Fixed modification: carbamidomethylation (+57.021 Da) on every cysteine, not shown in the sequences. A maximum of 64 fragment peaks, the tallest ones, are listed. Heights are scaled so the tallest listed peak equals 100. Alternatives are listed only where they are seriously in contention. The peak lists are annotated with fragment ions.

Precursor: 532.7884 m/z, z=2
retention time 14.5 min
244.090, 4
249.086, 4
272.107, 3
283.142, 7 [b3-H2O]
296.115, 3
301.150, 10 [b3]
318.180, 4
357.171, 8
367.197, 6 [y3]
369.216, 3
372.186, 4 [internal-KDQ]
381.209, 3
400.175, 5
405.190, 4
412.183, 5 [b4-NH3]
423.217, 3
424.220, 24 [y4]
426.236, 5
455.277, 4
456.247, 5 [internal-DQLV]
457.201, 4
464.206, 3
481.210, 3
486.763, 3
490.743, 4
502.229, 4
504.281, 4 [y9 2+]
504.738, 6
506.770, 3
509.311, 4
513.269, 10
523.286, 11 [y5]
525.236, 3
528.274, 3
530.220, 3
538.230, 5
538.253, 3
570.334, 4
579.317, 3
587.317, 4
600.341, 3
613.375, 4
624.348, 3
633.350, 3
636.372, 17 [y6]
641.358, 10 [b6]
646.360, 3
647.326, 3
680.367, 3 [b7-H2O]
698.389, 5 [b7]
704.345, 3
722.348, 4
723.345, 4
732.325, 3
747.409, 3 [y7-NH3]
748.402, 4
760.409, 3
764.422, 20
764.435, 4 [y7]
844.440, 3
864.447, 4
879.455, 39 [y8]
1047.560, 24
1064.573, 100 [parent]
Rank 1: GKDQLVGYGK [99%]
Precursor error: -3.7 ppm | Explained intensity: 55% | Residues whose order the peaks leave open: Y8-K10

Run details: Species of origin: Flavobacterium johnsoniae. Proteins were subjected to digestion with trypsin. MS/MS acquired on timsTOF Pro.